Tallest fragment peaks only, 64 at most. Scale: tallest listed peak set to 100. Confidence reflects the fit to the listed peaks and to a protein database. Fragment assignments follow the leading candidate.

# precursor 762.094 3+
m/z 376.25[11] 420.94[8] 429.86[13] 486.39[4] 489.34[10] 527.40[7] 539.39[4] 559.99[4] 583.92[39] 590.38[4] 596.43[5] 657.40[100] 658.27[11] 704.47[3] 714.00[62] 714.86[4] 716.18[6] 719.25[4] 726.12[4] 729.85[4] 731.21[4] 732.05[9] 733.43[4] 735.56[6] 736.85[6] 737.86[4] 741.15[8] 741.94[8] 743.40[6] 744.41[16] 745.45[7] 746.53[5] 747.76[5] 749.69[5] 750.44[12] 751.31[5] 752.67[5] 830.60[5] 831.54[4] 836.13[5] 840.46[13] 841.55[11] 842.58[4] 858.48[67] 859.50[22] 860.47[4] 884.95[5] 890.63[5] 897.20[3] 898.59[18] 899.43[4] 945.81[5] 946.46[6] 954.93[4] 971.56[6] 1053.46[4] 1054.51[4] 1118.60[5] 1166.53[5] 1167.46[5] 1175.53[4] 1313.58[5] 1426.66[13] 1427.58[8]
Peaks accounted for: y1+ at 376.25, y6++ at 429.86, y7++ at 486.39, y2+ at 489.34, y8++ at 559.99, b8++ at 583.92, y3+ at 590.38, b9++ at 657.40, y4+ at 704.47, b10++ at 714.00, y5-H2O+ at 743.40, y5-NH3+ at 744.41, y6-H2O+ at 840.46, y6+ at 858.48, y6+ isotope at 859.50, b14++ at 898.59, b15++ at 954.93, y7+ at 971.56, b7+ at 1053.46, y8+ at 1118.60, b8+ at 1166.53, b8+ isotope at 1167.46, b9+ at 1313.58, b10+ at 1426.66, b10+ isotope at 1427.58
Sequence: (+229.16)-DVFADEFIFLPGNTLK(+229.16)
Probability: 99%
Molecular formula: C103[13C]8H168N20[15N]2O29
Theoretical neutral mass: 2283.2557 Da
Explained intensity: 67%
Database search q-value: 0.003
Observed mass: 2283.260 Da

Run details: Derived from Homo sapiens. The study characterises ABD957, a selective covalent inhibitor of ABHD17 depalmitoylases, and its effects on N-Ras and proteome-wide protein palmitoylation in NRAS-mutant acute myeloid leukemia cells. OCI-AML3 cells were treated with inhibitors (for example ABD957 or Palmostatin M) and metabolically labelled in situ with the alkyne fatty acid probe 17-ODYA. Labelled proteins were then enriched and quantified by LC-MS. Experimental condition: strain: OCI-AML3; material: cells. The enzyme used for digestion was trypsin. The peptide ions were fragmented by CID. MS2 resolution: low (0.5 m/z tolerance).